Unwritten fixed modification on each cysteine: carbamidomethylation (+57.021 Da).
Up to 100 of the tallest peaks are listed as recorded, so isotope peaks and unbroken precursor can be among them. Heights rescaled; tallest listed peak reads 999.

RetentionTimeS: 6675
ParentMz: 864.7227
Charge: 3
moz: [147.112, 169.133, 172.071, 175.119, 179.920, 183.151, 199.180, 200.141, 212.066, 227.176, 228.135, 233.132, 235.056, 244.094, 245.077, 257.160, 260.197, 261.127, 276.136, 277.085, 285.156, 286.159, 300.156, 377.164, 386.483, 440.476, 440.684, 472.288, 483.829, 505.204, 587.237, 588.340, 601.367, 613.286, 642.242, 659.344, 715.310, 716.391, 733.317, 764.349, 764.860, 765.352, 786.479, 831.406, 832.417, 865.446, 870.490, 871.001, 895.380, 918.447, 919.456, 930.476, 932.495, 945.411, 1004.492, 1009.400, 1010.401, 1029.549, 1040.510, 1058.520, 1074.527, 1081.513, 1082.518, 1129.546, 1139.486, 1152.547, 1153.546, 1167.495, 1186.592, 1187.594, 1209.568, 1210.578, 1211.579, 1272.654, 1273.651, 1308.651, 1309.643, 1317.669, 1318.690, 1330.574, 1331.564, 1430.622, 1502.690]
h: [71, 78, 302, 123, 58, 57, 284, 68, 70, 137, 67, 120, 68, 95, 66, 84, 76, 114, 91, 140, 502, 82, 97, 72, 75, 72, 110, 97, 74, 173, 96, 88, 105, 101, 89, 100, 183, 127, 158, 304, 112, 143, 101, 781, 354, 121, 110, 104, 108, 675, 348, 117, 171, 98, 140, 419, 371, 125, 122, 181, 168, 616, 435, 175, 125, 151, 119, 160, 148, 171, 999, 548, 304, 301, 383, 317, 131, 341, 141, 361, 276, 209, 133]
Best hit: M(ox)LDGTAGAM(ox)EFQVGAYSDENNVIK
How sure: high
Modifications: oxidation on M1 and oxidation on M9; Elemental formula: C109H170N28O41S2; Theoretical neutral mass: 2591.1520 Da; Mass error: -2.2 ppm; Share of listed intensity explained: 46%; Bond coverage: 12 of 23; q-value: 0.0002; Neutral mass: 2591.146 Da; Residues whose order the peaks leave open: M1-L2, D3-A8, M9-E10, F11-Q12, E19-V22
Fragment annotation: y1 +K 147.112, y2 +I 260.197, y6 716.391, y7 +D 831.406, y8 +S 918.447, y9 +Y 1081.513, y10 +A 1152.547, y11 +G 1209.568, y12 +V 1308.651, b2 +M(ox)L 261.127, b8 733.317, b10 +M(ox)E 1009.400, b8-H2O 715.310, a2 233.132, int(VGA) 228.135, y7 isotope 832.417, y8 isotope 919.456, b10 isotope 1010.401, y9 isotope 1082.518, y10 isotope 1153.546, y11 isotope 1210.578, y11 2nd isotope 1211.579, y12 isotope 1309.643
Probable co-eluting peptide: GNIIYSGQMPFEEDK (2+, m/z 864.40): b2 172.071, b3 285.156, y6 764.349, y7 895.380, y10 1167.495

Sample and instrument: Proteins were cut into peptides with trypsin. Fragmented using HCD.